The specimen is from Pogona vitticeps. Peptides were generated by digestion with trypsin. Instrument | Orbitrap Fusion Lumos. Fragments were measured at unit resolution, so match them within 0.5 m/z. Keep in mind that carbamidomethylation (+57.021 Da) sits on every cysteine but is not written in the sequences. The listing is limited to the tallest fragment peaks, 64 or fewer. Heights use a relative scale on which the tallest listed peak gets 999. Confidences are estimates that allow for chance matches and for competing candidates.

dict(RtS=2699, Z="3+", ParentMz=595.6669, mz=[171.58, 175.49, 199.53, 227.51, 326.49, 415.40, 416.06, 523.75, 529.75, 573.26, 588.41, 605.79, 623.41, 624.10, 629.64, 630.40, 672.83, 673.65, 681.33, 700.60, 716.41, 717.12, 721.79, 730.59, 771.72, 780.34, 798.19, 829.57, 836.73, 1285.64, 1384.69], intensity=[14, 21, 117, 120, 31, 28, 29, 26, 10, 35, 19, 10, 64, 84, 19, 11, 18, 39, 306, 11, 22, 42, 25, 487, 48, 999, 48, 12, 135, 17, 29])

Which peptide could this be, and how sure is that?
LLVVDAETDERLQKR
Estimated confidence: 0.99

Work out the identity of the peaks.
y1 +R 175.49 | y6^2+ 415.40 | y8^2+ +TD 523.75 | y10^2+ +AE 623.41 | y11^2+ +D 681.33 | y12^2+ +V 730.59 | y13^2+ +V 780.34 | y14^2+ +L 836.73 | b2 +LL 227.51 | b3 +V 326.49 | y12-H2O^2+ 721.79 | a2 199.53

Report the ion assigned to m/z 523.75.
Peak at m/z 523.75, assigned y8^2+: the last 8 residues (TDERLQKR), charge 2+.